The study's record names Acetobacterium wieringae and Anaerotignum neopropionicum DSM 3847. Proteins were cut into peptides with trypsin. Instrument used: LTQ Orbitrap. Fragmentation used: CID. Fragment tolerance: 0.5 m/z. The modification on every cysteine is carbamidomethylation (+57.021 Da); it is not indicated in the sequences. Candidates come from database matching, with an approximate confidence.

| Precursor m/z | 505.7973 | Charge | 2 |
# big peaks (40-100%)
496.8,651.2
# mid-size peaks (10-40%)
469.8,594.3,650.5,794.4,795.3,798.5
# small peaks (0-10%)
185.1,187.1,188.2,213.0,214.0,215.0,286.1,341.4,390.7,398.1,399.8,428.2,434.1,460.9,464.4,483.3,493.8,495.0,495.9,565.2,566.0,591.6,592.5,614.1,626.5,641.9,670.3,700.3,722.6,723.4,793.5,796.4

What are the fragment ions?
[(496.8, "prec-H2O^2"), (798.5, "y8"), (213.0, "b2"), (670.3, "b7"), (185.1, "a2"), (286.1, "a3"), (399.8, "y8^2"), (398.1, "y4")]

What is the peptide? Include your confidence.
VLTAEVGPPK [95%]

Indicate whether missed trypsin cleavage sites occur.
None.

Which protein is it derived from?
Methylenetetrahydrofolate reductase (yitJ, A0A1F2PCV5, Acetobacterium wieringae), residues 13 to 22.